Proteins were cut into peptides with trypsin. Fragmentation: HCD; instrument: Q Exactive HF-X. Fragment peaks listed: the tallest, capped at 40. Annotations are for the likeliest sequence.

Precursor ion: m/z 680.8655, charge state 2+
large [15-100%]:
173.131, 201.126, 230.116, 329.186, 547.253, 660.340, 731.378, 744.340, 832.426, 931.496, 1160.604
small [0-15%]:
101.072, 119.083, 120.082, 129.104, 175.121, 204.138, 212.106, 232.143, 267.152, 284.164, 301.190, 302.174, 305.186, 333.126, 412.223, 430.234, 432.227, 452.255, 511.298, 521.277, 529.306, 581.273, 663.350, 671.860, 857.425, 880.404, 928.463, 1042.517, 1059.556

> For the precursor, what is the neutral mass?
Using (m/z − 1.00728) × 2, the mass is 1359.716 Da.

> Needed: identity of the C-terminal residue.
R, arginine.

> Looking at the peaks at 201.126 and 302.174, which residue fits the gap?
Difference 101.048, in line with threonine (T) (residue mass 101.048).

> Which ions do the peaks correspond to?
175.121 y1, 232.143 y2, 432.227 y4, 547.253 y5, 660.340 y6, 731.378 y7, 832.426 y8, 931.496 y9, 1059.556 y10, 1160.604 y11, 201.126 b2, 302.174 b3, 430.234 b4, 529.306 b5, 521.277 y10-H2O 2+, 284.164 b3-H2O, 412.223 b4-H2O, 511.298 b5-H2O, 173.131 a2, 671.860 p-H2O 2+, 212.106 int TQ-H2O, 230.116 int TQ, 329.186 int VTQ, 101.072 Q immonium

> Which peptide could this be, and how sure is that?
- TVTQVTALDEAGR: 99%

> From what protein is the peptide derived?
DNA repair protein RecN (recN, A0AB35G050, Leuconostoc gelidum), residues 515 to 527 (other genes whose proteins hold it: 1).

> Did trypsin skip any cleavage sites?
No.

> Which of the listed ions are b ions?
b2, b3, b4 and b5.